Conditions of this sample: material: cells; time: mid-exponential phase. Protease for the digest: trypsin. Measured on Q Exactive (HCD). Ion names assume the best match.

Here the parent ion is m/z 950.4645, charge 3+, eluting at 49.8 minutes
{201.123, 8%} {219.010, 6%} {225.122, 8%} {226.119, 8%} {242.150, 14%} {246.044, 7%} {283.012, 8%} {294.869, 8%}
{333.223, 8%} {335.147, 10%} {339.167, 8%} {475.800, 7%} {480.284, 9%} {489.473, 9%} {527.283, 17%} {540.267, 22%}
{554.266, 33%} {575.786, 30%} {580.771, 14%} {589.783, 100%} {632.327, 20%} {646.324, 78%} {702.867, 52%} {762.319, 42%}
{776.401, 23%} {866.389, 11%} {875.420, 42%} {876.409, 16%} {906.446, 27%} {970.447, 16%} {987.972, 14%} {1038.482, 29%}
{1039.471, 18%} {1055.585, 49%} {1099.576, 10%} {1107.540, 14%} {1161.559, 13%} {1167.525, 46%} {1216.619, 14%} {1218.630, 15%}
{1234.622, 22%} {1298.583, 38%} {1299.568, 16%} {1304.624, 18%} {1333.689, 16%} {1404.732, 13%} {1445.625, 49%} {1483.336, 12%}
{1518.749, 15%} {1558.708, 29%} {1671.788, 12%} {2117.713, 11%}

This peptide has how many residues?
Residues: 23.

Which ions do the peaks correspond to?
- y2, 335.147
- y6, 762.319
- y7, 875.420
- y8, 1038.482
- y9, 1167.525
- y10, 1298.583
- y11, 1445.625
- y12, 1558.708
- y13, 1671.788
- y21 2+, 1304.624
- b2, 242.150
- b8, 970.447
- b9, 1107.540
- b9 2+, 554.266
- b10 2+, 589.783
- b11 2+, 646.324
- b12, 1404.732
- b12 2+, 702.867
- b13 2+, 776.401
- b15 2+, 906.446
- b16 2+, 987.972
- b2-NH3, 225.122
- b10-H2O 2+, 580.771

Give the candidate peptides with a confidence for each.
IQAQEERDHAILFMEYLQANNC(cam)R
Confidence in the match: probable